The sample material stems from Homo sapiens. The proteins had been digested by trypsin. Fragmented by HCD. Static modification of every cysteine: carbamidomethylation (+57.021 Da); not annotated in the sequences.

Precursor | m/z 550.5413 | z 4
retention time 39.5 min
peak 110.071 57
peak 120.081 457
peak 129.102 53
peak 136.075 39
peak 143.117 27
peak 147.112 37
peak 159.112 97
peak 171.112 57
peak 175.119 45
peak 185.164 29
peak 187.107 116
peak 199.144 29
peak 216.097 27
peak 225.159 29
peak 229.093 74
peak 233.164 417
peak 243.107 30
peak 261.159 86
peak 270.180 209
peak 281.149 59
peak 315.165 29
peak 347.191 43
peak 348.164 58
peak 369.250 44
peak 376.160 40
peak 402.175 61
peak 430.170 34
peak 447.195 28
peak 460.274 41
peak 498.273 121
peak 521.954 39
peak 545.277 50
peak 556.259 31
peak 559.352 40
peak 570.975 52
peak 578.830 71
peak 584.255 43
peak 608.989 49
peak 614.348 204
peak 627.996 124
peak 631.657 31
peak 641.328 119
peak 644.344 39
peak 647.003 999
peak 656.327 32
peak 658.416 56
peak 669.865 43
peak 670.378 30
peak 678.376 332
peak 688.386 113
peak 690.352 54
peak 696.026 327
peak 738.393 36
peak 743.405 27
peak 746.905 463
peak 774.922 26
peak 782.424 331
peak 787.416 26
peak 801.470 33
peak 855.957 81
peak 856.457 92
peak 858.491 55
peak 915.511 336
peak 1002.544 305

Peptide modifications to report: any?
No modification to report.

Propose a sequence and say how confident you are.
LFGGNFAHQASVARVVGQQGR, probability 99%

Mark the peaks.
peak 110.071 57 [imm. H]
peak 120.081 457 [imm. F]
peak 129.102 53 [?]
peak 136.075 39 [?]
peak 143.117 27 [internal VA-28]
peak 147.112 37 [?]
peak 159.112 97 [internal SV-28]
peak 171.112 57 [internal VA]
peak 175.119 45 [y1]
peak 185.164 29 [?]
peak 187.107 116 [internal SV]
peak 199.144 29 [internal VV]
peak 216.097 27 [?]
peak 225.159 29 [?]
peak 229.093 74 [internal GGN]
peak 233.164 417 [a2]
peak 243.107 30 [?]
peak 261.159 86 [b2]
peak 270.180 209 [?]
peak 281.149 59 [?]
peak 315.165 29 [?]
peak 347.191 43 [?]
peak 348.164 58 [?]
peak 369.250 44 [?]
peak 376.160 40 [internal FGGN]
peak 402.175 61 [?]
peak 430.170 34 [?]
peak 447.195 28 [?]
peak 460.274 41 [?]
peak 498.273 121 [y14^3]
peak 521.954 39 [y15^3]
peak 545.277 50 [y5]
peak 556.259 31 [?]
peak 559.352 40 [?]
peak 570.975 52 [y16^3]
peak 578.830 71 [y11^2]
peak 584.255 43 [?]
peak 608.989 49 [y17^3]
peak 614.348 204 [y12^2]
peak 627.996 124 [y18^3]
peak 631.657 31 [?]
peak 641.328 119 [?]
peak 644.344 39 [y6]
peak 647.003 999 [y19^3]
peak 656.327 32 [?]
peak 658.416 56 [?]
peak 669.865 43 [y13-17^2]
peak 670.378 30 [?]
peak 678.376 332 [y13^2]
peak 688.386 113 [?]
peak 690.352 54 [?]
peak 696.026 327 [y20^3]
peak 738.393 36 [y14-17^2]
peak 743.405 27 [?]
peak 746.905 463 [y14^2]
peak 774.922 26 [?]
peak 782.424 331 [y15^2]
peak 787.416 26 [?]
peak 801.470 33 [?]
peak 855.957 81 [y16^2]
peak 856.457 92 [b17^2]
peak 858.491 55 [?]
peak 915.511 336 [?]
peak 1002.544 305 [?]

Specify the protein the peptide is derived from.
Tripeptidyl-peptidase 1 (TPP1, O14773), residues 246 to 266.

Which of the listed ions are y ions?
y1, y5, y6, y11, y12, y13, y14, y15, y16, y17, y18, y19 and y20.

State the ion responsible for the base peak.
What appears at m/z 647.003 is y19^3, namely the last 19 residues (GGNFAHQASVARVVGQQGR), charge 3+.